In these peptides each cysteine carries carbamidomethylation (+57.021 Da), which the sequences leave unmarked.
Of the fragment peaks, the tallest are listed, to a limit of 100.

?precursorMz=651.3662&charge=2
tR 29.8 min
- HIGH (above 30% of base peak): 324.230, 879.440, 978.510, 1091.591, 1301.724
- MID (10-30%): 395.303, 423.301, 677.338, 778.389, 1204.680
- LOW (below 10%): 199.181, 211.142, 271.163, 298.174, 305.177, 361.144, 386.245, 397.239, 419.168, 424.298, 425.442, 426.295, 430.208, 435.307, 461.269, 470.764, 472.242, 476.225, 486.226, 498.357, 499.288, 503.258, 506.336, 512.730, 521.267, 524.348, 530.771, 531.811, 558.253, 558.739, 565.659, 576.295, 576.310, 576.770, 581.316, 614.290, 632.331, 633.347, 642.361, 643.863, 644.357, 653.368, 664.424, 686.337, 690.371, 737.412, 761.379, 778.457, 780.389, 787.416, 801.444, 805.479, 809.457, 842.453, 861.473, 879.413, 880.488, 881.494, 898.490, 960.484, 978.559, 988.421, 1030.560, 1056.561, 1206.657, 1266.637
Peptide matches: {"PLLVTTTDGVGTK": "99%"}
Mods: none
Formula: C57H100N14O20
Precursor error: -4.6 ppm
Explained intensity: 71%
Bonds covered: 10 of 12
Source protein: Phosphoribosylformylglycinamidine cyclo-ligase (purM, A0A0H3C924)
Taxon: Caulobacter vibrioides
Peaks accounted for:
879.440	y9
1301.724	p
1091.591	y11
978.510	y10
324.230	b3
778.389	y8
395.303	a4
423.301	b4
1204.680	y12
677.338	y7
461.269	y5
305.177	y3
960.484	y10-H2O
524.348	b5
386.245	y4-H2O
642.361	p-H2O^2
211.142	b2
880.488	b9-H2O
506.336	b5-H2O
761.379	y8-NH3
576.295	y6
898.490	b9

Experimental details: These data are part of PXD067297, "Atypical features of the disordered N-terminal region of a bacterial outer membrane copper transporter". Source species: Caulobacter vibrioides NA1000. Sample details: strain: NA1000; medium: PYE. Protease used: trypsin. Note that the instrument was timsTOF Pro.